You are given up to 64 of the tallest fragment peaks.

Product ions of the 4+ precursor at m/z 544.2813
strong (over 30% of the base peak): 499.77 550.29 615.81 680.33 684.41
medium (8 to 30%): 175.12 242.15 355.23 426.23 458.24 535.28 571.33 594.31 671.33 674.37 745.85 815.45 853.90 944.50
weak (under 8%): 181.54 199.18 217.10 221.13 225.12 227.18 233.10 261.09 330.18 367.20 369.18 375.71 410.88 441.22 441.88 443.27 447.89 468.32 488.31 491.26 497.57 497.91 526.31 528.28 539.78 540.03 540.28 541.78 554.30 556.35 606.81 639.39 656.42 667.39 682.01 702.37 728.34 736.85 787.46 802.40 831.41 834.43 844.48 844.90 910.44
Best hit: IQLLCLMEMTFTRPANHR
Certainty: 99%
Other possibilities: n/a
Theoretical neutral mass: 2173.0959 Da | Error: +0.1 ppm
Fragment annotation: 175.12: y1, 594.31: y5, 375.71: y6²⁺, 426.23: y7²⁺, 499.77: y8²⁺, 550.29: y9²⁺, 367.20: y9³⁺, 615.81: y10²⁺, 410.88: y10³⁺, 680.33: y11²⁺, 745.85: y12²⁺, 497.57: y12³⁺, 802.40: y13²⁺, 853.90: y14²⁺, 910.44: y15²⁺, 242.15: b2, 355.23: b3, 468.32: b4, 571.33: b5, 684.41: b6, 815.45: b7, 944.50: b8, 834.43: y7-NH3, 491.26: y8-NH3²⁺, 541.78: y9-NH3²⁺, 606.81: y10-H2O²⁺, 671.33: y11-H2O²⁺, 736.85: y12-H2O²⁺, 844.90: y14-H2O²⁺, 225.12: b2-NH3, 554.30: b5-NH3, 667.39: b6-NH3, 656.42: a6, 787.46: a7, 539.78: prec-H2O⁴⁺, 540.03: prec-NH3⁴⁺, 199.18: LL-CO internal, 217.10: LC internal, 227.18: LL internal, 233.10: MT internal, 261.09: ME internal, 330.18: LLC internal, 443.27: LLCL internal, 458.24: QLLC internal, 497.91: y12³⁺+i, 540.28: prec-NH3⁴⁺+i

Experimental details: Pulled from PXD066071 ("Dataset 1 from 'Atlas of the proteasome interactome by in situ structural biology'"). The sample is from Homo sapiens. Conditions of this sample: treatment: in situ SDA crosslinking with UV; fraction: SEC fraction 7. The protease used was trypsin. Instrument of acquisition: Orbitrap Eclipse.